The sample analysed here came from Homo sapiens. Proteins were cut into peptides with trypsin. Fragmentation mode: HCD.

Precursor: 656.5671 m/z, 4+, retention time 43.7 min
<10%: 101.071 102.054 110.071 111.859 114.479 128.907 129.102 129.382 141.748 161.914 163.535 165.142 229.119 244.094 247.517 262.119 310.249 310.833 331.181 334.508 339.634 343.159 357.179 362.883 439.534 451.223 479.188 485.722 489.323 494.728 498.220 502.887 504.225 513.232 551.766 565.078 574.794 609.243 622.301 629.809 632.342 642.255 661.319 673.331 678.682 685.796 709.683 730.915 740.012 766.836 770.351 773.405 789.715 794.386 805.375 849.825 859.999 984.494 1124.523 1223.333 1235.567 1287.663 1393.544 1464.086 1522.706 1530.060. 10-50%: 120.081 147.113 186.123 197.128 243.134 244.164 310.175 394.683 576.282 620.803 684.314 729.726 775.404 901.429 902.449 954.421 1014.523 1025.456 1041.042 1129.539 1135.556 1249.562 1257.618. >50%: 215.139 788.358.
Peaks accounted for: 101.071 Q immonium; 102.054 a1; 110.071 H immonium; 120.081 F immonium; 129.102 y1-H2O; 147.113 y1; 215.139 a2; 229.119 int DL; 243.134 b2; 244.094 int QD; 262.119 int FN; 310.175 y2; 343.159 int VQD; 357.179 b6-H2O 2+; 394.683 y6 2+; 451.223 y7 2+; 479.188 int PDHE; 494.728 b9-H2O 2+; 576.282 y4; 620.803 y10-NH3 2+; 642.255 int PDHEY; 770.351 y6-H2O; 788.358 y6; 794.386 y20 3+; 805.375 b14 2+; 901.429 y7; 1014.523 y8; 1129.539 y9; 1249.562 b11-H2O; 1257.618 y10
Best match: ELATC[Carbamidomethyl]RSTSFNVQDLLPDHEYK (prob. 0.90)
Formula: C113H175N31O39S
Calculated monoisotopic mass: 2622.2384 Da
Matched intensity: 52%
Protein: Myosin light chain kinase, smooth muscle (MYLK, Q15746)
Protein's organism: Homo sapiens
Stretches of unproven order: E1-L2, A3-V12, P17-D18, H19-E20